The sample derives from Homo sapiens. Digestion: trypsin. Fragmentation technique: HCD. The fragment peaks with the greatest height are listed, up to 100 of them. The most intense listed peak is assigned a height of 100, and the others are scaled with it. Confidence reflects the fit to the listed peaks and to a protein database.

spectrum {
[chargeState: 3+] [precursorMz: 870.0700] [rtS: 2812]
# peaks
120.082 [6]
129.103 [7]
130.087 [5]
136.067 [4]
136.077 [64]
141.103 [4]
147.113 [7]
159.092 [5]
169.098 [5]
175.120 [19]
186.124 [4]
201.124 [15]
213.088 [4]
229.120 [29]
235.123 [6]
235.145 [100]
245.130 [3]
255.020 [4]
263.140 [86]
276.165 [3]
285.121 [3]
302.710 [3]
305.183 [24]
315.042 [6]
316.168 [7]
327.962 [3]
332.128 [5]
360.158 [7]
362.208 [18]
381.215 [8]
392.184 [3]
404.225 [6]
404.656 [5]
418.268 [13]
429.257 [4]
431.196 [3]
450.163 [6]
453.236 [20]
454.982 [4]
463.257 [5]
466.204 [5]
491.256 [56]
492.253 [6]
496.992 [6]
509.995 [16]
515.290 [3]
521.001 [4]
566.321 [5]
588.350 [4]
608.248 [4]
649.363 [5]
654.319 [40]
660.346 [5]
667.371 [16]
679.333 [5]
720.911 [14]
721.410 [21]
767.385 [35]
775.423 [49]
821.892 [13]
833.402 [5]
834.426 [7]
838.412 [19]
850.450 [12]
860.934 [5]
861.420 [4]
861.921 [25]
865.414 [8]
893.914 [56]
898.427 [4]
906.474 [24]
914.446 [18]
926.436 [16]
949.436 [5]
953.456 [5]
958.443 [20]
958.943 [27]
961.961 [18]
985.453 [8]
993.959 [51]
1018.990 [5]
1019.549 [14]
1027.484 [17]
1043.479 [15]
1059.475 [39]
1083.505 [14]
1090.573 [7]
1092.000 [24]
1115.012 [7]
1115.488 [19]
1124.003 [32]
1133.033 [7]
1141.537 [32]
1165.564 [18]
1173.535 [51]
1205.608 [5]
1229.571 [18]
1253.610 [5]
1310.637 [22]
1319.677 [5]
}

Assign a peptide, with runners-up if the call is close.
{"YVVEMAEGSNGNKWEM[Oxidation]IYSGATR": "99%"}

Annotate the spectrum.
136.08: Imm-Y; 159.09: Imm-W; 175.12: y_1; 201.12: internal VE-CO; 229.12: internal VE; 235.15: a_2; 245.13: b_2-H2O; 263.14: b_2; 276.17: y_2; 332.13: internal EMA; 362.21: b_3; 404.23: y_4; 431.20: internal VEMA; 463.26: a_4; 491.26: b_4; 654.32: y_6; 679.33: y_11^2; 821.89: y_14^2; 833.40: y_15-CH4SO^2; 850.45: y_8-CH4SO; 861.92: y_16-CH4SO^2; 865.41: y_15^2; 893.91: y_16^2; 914.45: y_8; 926.44: y_17-CH4SO^2; 949.44: y_17-H2O^2; 958.44: y_17^2; 958.94: y_17^2+i; 961.96: y_18-CH4SO^2; 985.45: y_18-NH3^2; 993.96: y_18^2; 1043.48: y_9; 1059.48: b_18^2; 1092.00: y_20-CH4SO^2; 1115.01: y_20-H2O^2; 1115.49: y_20-NH3^2; 1124.00: y_20^2; 1141.54: y_21-CH4SO^2; 1165.56: y_10-CH4SO; 1173.54: y_21^2; 1229.57: y_10

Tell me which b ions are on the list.
b2, b3, b4 and b18.

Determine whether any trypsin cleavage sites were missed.
Yes, 1; the enzyme did not cut after K13.